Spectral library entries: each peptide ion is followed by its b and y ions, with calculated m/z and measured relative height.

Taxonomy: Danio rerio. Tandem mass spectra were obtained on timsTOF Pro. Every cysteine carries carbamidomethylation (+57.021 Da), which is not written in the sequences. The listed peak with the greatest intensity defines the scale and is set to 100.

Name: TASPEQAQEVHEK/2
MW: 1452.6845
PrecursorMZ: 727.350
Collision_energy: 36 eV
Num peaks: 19
260.124 36 b3
276.155 26 y2
357.177 9 b4
413.214 100 y3
486.219 40 b5
512.283 86 y4
614.278 18 b6
641.325 46 y5
685.315 29 b7
769.384 66 y6
813.374 35 b8
840.421 38 y7
942.416 13 b9
968.480 60 y8
1041.485 13 b10
1097.522 32 y9
1178.544 9 b11
1194.575 15 y10
1281.607 13 y11

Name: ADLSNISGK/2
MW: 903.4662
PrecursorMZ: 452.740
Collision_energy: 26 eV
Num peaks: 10
291.166 43 y3
300.155 6 b3
387.187 43 b4
404.250 53 y4
501.230 6 b5
518.293 99 y5
605.325 99 y6
614.314 31 b6
718.409 100 y7
833.436 51 y8

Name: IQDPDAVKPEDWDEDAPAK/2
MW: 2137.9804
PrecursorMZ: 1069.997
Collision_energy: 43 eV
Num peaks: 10
315.203 65 y3
357.177 20 b3
386.240 91 y4
569.257 70 b5
630.309 63 y6
640.294 85 b6
739.362 22 b7
867.457 100 b8
931.416 20 y8
1272.538 54 y11

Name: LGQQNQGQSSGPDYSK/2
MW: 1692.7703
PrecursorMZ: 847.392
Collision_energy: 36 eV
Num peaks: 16
234.145 24 y2
397.208 100 y3
427.230 38 b4
541.273 82 b5
609.288 82 y5
666.309 71 y6
669.331 49 b6
726.353 91 b7
753.341 96 y7
840.373 80 y8
854.411 44 b8
941.444 16 b9
968.432 36 y9
1025.453 16 y10
1153.512 16 y11
1267.555 16 y12

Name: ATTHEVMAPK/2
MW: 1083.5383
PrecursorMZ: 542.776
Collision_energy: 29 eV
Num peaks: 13
244.166 90 y2
315.203 65 y3
411.199 40 b4
446.243 19 y4
540.241 100 b5
545.312 62 y5
639.310 53 b6
674.354 49 y6
770.350 67 b7
811.413 47 y7
841.387 62 b8
912.461 19 y8
1013.508 16 y9